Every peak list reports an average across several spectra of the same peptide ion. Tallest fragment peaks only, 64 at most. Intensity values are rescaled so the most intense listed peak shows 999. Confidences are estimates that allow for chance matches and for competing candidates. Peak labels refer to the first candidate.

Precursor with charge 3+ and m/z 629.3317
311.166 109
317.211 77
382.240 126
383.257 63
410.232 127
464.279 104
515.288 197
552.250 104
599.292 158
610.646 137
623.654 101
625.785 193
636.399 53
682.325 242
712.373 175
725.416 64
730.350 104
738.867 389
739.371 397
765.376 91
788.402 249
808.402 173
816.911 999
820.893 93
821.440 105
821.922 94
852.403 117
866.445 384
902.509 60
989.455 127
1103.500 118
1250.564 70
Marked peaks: {"y(3)": 317.211, "y(4)": 464.279, "y(7)": 765.376, "y(8)": 852.403, "y(9)": 989.455, "y(10)": 1103.500, "y(10)++": 552.250, "y(11)": 1250.564, "y(11)++": 625.785, "y(12)++": 682.325, "y(13)++": 738.867, "y(14)++": 788.402, "y(15)++": 816.911, "y(16)++": 866.445, "b(4)": 311.166, "b(5)": 410.232, "b(7)": 636.399, "b(16)++": 820.893, "y(13)-NH3++": 730.350, "y(15)-NH3++": 808.402, "a(5)": 382.240, "prec-NH3+++": 623.654, "internal-GVIL": 383.257, "y(13)++ 13C": 739.371}
Shortlist:
1. GPVGVILFNHSDADFAVK (confidence 99%)
Mods: none
Calculated mass: 1884.9734 Da
Explained intensity: 82%
Bond coverage: 13 of 17
Order taken from the database: G1-P2, D12-D14, V17-K18

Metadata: The sample under study is from Zea mays. MS/MS fragmentation: CID.